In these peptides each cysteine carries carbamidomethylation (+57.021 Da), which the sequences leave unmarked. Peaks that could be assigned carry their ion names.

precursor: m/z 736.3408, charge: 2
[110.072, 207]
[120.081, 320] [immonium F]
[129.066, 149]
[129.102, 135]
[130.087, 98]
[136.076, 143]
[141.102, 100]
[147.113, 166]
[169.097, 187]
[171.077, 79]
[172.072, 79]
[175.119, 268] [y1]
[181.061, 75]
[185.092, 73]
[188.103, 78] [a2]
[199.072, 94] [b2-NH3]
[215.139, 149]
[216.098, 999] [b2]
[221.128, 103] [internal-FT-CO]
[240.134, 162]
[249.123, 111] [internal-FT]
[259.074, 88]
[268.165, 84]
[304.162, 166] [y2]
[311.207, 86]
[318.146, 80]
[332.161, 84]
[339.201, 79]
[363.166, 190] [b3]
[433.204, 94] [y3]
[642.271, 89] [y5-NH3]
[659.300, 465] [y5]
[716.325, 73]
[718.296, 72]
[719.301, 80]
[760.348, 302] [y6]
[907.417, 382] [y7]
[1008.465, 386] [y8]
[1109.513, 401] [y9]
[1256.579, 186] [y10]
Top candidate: TNFTTFTPEEER [0.99]
PTMs: none
Chemical formula: C64H94N16O24
Error: +3.0 ppm
Matched intensity: 65%
Bonds covered: 9 of 11
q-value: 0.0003
Protein match: DNA replication licensing factor mcm-5 (mcm-5, Q21902)
Neutral mass: 1470.667 Da
Stretches of unproven order: T1-N2, P8-E9

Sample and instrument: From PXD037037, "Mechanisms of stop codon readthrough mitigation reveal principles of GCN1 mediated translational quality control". Species in the dataset: Caenorhabditis elegans and Homo sapiens. Enzyme: trypsin. Precursors were fragmented using HCD; instrument: Q Exactive HF.